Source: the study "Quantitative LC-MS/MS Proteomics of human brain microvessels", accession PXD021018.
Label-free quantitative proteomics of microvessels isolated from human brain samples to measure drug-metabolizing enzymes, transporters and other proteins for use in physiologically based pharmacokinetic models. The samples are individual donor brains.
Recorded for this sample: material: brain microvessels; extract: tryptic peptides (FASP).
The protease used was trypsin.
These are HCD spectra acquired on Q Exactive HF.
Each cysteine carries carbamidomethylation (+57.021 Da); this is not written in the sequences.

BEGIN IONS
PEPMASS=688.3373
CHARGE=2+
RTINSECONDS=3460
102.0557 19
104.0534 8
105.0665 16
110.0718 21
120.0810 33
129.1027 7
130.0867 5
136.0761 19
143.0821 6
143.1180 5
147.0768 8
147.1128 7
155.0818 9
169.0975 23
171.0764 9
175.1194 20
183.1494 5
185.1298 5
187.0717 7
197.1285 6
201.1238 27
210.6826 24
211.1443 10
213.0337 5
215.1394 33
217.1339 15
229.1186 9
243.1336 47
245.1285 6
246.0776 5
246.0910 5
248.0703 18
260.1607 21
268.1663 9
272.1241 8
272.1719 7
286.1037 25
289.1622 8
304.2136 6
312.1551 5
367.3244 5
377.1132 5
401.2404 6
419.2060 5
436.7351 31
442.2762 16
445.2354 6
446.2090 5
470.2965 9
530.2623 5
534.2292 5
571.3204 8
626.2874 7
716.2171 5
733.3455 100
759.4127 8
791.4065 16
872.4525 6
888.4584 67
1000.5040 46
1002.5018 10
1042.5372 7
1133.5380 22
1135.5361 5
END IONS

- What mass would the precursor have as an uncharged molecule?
  1374.660 Da, which is the difference m/z − 1.00728 multiplied by 2.

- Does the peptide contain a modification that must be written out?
  No, none.

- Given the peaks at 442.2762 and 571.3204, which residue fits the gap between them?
  The gap amounts to 129.0442; the matching residue is glutamate (E) at residue mass 129.0426.

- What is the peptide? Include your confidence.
  LEMNPGYEVAPR
Posterior probability: 0.99

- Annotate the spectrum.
  y(1) 175.1194
y(2) 272.1719
y(4) 442.2762
y(5) 571.3204
y(7) 791.4065
y(8) 888.4584
y(9) 1002.5018
y(10) 1133.5380
b(2) 243.1336
a(2) 215.1394
internal VAP 268.1663
immonium E 102.0557
immonium M 104.0534
immonium Y 136.0761

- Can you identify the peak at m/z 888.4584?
  Assignment for m/z 888.4584: y(8), i.e. the last 8 residues (PGYEVAPR), charge 1+.

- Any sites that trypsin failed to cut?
  None.

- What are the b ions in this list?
  b2.